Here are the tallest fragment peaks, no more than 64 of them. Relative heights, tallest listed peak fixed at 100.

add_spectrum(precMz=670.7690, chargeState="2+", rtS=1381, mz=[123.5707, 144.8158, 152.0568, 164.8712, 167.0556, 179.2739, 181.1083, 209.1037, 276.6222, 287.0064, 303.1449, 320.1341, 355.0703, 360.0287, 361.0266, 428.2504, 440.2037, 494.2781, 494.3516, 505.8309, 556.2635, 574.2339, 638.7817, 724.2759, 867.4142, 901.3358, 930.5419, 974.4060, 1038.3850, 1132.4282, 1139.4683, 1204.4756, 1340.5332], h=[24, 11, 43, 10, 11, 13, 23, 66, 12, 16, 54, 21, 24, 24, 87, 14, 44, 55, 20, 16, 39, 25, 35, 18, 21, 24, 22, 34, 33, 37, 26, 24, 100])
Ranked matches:
- HAEDSVM(ox)DHHF	0.90
Modifications: oxidation on M7
Monoisotopic mass: 1339.5251 Da
Matched intensity: 42%
Backbone bonds with an ion: 4 of 10
Protein: SERPINE1 mRNA-binding protein 1 (SERBP1, Q8NC51)
Position in protein: 334-344
Protein's organism: Homo sapiens
Stretches of unproven order: H1-A2, E3-V6, M7-D8, H10-F11
Assigned peaks: {"303.1449": "y2", "440.2037": "y3", "1132.4282": "y9", "209.1037": "b2", "320.1341": "b6++", "901.3358": "b8", "1038.3850": "b9", "1139.4683": "y10-CH4SO", "181.1083": "a2", "1340.5332": "parent"}

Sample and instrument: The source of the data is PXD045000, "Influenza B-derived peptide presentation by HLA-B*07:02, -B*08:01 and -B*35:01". Sample organism: Homo sapiens. Experimental condition: strain: C1R.B*35:01; material: B-lymphoblastoid cells; genotype: transfected with HLA-B*35:01; treatment: uninfected; extract: HLA class I peptides immunopurified with W6/32 antibody; fraction: pool 5. Prep note: protease digestion skipped. The instrument used was Q Exactive.